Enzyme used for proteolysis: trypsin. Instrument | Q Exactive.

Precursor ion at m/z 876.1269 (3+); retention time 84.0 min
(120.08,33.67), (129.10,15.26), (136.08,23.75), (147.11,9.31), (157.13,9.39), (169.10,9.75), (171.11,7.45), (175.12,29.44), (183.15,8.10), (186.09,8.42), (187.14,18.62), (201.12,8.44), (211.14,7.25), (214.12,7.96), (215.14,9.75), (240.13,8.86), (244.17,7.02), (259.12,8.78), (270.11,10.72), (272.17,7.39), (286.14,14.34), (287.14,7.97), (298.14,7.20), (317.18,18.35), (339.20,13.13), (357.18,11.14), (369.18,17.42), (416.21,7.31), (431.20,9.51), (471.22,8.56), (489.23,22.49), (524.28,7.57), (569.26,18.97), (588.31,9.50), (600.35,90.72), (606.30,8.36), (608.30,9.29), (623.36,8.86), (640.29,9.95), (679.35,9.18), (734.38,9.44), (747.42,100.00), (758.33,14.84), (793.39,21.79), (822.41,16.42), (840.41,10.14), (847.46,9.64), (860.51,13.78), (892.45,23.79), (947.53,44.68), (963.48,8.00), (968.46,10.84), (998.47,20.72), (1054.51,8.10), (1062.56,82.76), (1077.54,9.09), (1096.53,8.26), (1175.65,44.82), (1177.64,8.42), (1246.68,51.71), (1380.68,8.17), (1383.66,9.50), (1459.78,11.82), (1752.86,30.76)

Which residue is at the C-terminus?
It is arginine (R).

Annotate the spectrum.
y7 747.42, y6 600.35, y10 1062.56, y12 1246.68, y11 1175.65, y9 947.53, y1 175.12, b5 489.23, b6-NH3 569.26, b8 758.33, b3-H2O 286.14, y8 860.51, internal PLQ 339.20, y14 1459.78, b4-H2O 357.18, b10 968.46, internal PGD 270.11, internal PA 169.10, internal PGDPLQ 608.30, internal PAA 240.13, internal PLQANV 623.36, b5-H2O 471.22, internal SL 201.12, internal AN 186.09, b11 1096.53, b14 1380.68, internal PL-CO 183.15, internal TAN 287.14, internal NV 214.12, internal PLQAN 524.28, internal VA 171.11, internal PL 211.14

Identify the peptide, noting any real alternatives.
TTTANPGDPLQANVAIDSLFPAASVR, probability 99%

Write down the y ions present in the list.
y1, y6, y7, y8, y9, y10, y11, y12 and y14.

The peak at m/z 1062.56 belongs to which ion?
m/z 1062.56 is identified as y10, representing the last 10 residues (DSLFPAASVR), charge 1+.

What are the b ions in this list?
b5, b8, b10, b11 and b14.

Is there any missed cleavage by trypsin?
Count: 0.